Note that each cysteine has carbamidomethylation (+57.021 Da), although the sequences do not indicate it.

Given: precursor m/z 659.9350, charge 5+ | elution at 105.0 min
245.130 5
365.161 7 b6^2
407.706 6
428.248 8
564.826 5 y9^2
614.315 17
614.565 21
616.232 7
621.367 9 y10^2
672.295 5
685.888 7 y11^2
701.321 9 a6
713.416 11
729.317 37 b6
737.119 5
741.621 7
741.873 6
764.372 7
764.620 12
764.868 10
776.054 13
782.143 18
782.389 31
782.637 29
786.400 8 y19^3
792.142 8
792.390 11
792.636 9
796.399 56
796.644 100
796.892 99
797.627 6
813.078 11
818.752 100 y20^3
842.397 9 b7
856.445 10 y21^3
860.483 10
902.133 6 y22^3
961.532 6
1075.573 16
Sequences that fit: {"LGYEEHIPGQTRDWNEELQTTRELPRK": "90%"}
Modified residues: none | Formula: C143H223N43O47 | Monoisotopic mass: 3294.6382 Da | Precursor error: +0.1 ppm | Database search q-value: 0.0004 | Precursor neutral mass: 3294.639 Da | Order not shown by the fragments: L1-E5, G9-E16, Q19-K27

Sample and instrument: Species listed for the study: Homo sapiens and Mus musculus. Protease: trypsin. Recorded on Q Exactive.